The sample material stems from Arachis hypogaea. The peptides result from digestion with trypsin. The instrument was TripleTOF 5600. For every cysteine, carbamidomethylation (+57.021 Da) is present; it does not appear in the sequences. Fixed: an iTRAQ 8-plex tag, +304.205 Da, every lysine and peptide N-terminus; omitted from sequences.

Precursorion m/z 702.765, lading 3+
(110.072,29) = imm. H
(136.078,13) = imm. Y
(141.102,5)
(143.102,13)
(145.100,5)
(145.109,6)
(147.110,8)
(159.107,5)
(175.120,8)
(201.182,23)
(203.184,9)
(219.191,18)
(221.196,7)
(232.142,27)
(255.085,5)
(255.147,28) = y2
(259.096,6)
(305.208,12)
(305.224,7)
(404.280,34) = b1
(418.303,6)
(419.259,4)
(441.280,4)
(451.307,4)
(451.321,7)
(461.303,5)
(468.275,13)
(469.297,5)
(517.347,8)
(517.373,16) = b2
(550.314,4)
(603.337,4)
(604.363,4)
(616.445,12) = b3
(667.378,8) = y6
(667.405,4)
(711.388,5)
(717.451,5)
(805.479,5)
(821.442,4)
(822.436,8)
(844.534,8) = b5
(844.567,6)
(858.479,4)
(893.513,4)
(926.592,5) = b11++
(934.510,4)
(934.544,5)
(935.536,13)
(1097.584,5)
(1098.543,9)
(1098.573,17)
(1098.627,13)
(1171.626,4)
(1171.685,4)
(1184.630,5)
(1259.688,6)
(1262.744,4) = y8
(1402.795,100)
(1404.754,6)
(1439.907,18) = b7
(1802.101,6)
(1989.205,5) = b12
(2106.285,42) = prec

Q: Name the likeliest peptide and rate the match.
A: VIVIDYKPTTLHV
Est. probability: 99%

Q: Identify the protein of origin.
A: Stress-response A/B barrel domain-containing protein (Ahy_B01g055425, A0A445AW55), residues 97 to 109.

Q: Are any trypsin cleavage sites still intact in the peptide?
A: None were missed.

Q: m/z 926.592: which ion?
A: m/z 926.592: b11++, the first 11 residues (VIVIDYKPTTL), charge 2+.